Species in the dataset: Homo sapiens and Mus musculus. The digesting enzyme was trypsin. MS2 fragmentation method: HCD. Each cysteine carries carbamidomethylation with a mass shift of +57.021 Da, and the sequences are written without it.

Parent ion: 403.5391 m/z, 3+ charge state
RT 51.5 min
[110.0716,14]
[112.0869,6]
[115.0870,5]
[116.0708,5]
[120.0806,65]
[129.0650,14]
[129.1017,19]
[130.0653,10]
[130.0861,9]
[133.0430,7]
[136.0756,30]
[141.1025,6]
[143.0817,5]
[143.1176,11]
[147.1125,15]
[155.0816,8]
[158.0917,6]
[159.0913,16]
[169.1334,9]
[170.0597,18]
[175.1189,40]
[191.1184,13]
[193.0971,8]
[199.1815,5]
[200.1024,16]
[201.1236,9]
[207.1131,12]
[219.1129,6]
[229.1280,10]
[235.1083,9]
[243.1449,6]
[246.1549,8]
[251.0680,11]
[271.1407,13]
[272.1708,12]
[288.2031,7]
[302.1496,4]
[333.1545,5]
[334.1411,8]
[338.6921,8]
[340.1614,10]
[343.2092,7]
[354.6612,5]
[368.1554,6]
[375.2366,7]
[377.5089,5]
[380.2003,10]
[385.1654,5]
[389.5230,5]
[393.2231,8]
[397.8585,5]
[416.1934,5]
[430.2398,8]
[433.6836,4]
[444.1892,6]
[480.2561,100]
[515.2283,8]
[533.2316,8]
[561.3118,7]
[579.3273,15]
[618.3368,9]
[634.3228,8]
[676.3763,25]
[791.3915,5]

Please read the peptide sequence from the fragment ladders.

The neutral mass of the precursor (m/z 403.5391, 3+) is 1207.595 Da.

The y series goes from the C-terminus, and its starting value is water plus a proton (19.018):
y1 175.1189: +156.1011 = R
y2 246.1549: +71.0360 = A
y3 393.2231: +147.0682 = F
y4 480.2561: +87.0330 = S
y5 579.3273: +99.0712 = V
y6 676.3763: +97.0490 = P
y7 791.3915: +115.0152 = D
How far from the last y ion to MH+? 417.21 = an open gap

We read the b series from the N-terminus, starting from a proton (1.007):
b ion 129.0650: +128.0577 = a mass that would fit Q, or A + G
b ion 200.1024: +71.0374 = A
b ion 271.1407: +71.0383 = A
b ion 533.2316: +262.0909 = a mass that would fit D + F, or M + M

Between the cleavages of b 271.1407 and y 791.3915, by the precursor mass: 147.08 = F

These singly charged ions give only part of the sequence: [128.0577 Da]AAFDPVSFAR.

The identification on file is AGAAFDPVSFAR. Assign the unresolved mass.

AG weighs 128.059, for the gap of 128.0577.
Calculated mass 1207.599 Da; observed 1207.595 Da.

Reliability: 0.99
Peak annotations: 112.0869 (imm(R-NH3)), 115.0870 (internal-AA-CO), 120.0806 (imm(F)), 129.0650 (b2), 143.0817 (internal-AA), 158.0917 (y1-NH3), 175.1189 (y1), 191.1184 (internal-AF-CO), 200.1024 (b3), 207.1131 (internal-SF-CO), 219.1129 (internal-AF), 229.1280 (y2-NH3), 235.1083 (internal-SF), 243.1449 (a4), 246.1549 (y2), 271.1407 (b4), 334.1411 (internal-AFD), 338.6921 (y6^2), 393.2231 (y3), 397.8585 (prec-NH3^3), 480.2561 (y4), 515.2283 (b6-H2O), 533.2316 (b6), 561.3118 (y5-H2O), 579.3273 (y5), 676.3763 (y6), 791.3915 (y7)